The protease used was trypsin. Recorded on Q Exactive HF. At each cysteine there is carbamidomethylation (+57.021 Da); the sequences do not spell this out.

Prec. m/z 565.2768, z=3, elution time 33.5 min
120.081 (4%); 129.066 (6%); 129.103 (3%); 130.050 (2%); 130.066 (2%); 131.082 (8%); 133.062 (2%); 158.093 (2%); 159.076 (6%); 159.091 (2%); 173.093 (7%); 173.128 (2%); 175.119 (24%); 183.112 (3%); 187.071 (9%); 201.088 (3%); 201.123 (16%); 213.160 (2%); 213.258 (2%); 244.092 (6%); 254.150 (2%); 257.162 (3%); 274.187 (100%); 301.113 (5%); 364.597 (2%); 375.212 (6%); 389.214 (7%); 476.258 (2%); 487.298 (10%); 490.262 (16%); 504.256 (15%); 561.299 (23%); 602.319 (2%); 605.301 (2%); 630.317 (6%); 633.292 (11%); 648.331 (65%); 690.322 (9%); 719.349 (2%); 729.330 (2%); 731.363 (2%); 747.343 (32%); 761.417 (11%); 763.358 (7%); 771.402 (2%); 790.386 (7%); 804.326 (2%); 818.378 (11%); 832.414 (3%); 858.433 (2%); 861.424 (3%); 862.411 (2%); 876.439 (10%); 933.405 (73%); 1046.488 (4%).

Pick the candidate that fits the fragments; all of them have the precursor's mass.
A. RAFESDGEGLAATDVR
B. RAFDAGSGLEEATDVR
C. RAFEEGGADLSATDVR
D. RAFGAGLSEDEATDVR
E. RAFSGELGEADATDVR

The answer is C, RAFEEGGADLSATDVR.

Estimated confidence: 0.99
Matched peaks:
175.119 y1
274.187 y2
389.214 y3
490.262 y4
561.299 y5
648.331 y6
761.417 y7
876.439 y8
375.212 b3
504.256 b4
633.292 b5
690.322 b6
747.343 b7
818.378 b8
933.405 b9
1046.488 b10
158.093 y1-NH3
257.162 y2-NH3
630.317 y6-H2O
858.433 y8-H2O
729.330 b7-H2O
476.258 a4
605.301 a5
719.349 a7
790.386 a8
129.066 GA internal
131.082 SA-CO internal
159.076 SA internal
173.093 AT internal
173.128 LS-CO internal
183.112 LS-H2O internal
187.071 EG internal
201.123 LS internal
244.092 EGG internal
301.113 GGAD internal
120.081 Imm-F